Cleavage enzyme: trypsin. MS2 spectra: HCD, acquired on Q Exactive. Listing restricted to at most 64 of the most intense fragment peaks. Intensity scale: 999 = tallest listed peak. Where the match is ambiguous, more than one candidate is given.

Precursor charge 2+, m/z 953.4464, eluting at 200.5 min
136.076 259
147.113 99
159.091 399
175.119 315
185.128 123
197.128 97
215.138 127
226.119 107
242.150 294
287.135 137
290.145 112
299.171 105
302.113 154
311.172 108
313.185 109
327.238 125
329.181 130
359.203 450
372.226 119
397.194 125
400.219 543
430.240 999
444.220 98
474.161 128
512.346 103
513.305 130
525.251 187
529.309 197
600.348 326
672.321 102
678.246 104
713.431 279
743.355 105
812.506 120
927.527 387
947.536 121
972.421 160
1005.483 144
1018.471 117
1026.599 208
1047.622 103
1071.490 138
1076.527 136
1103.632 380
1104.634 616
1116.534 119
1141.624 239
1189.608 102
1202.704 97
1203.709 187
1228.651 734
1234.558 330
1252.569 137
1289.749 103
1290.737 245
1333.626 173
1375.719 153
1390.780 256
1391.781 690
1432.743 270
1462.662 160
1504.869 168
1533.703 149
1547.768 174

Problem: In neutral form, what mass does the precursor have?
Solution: It is 1904.878 Da, since (m/z − 1.00728) × 2 gives that value.

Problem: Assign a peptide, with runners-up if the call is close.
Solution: GDWDGFSDVDVLAVAPSR 90%

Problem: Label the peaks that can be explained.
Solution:
159.091,immonium W
175.119,y1
242.150,internal AVA
359.203,y3
430.240,y4
474.161,b4
529.309,y5
600.348,y6
678.246,b6
713.431,y7
812.506,y8
927.527,y9
1026.599,y10
1141.624,y11
1228.651,y12
1375.719,y13
1432.743,y14
1547.768,y15
Further peaks fit a co-eluting peptide: LTNAITSVGVAELSTSVLK (2+), giving y1 147.113, b2 215.138, b3 329.181, b4 400.219, b5 513.305, y9 947.536, y11 1103.632, y12 1202.704, y14 1390.780